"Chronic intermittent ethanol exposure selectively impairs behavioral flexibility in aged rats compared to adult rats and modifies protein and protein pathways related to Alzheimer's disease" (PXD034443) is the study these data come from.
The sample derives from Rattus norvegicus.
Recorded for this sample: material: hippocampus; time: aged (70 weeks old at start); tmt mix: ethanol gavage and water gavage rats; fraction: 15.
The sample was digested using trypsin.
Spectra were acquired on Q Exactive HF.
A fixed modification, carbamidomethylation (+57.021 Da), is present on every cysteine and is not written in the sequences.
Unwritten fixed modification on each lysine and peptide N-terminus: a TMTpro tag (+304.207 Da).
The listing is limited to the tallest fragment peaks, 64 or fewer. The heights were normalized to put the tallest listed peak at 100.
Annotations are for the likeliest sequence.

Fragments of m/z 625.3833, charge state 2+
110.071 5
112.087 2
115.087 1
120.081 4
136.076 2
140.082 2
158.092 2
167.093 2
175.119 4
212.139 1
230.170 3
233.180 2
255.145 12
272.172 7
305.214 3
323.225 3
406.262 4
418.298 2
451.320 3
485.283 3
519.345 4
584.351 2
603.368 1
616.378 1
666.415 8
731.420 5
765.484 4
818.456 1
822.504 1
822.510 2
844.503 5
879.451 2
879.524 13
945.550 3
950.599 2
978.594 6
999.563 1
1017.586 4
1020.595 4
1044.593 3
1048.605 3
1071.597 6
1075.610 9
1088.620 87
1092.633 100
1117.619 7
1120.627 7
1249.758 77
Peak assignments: y1 +R = 175.12, y2 +P = 272.17, y5 +GGV = 485.28, y6 +V = 584.35, y7 +F = 731.42, y8 +I = 844.50, b1 +T = 406.26, b2 +I = 519.35, b3 +F = 666.42, b4 +V = 765.48, b5 +G = 822.50, b6 +G = 879.52, b7 +V = 978.59, y1-NH3 = 158.09, y2-NH3 = 255.15, a7 = 950.60, parent-H2O^2 = 616.38, parent = 1249.76, imm. R-NH3 = 112.09, imm. F = 120.08, cleaved tag = 305.21
Best candidate: TIFVGGVPR (confidence 99%)
Mods: only the fixed ones; Elemental formula: C52[13C]7H97N13[15N]2O14; Theoretical neutral mass: 1248.7515 Da; Intensity explained: 39%; Bond coverage: 8 of 8; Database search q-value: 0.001; Precursor neutral mass: 1248.752 Da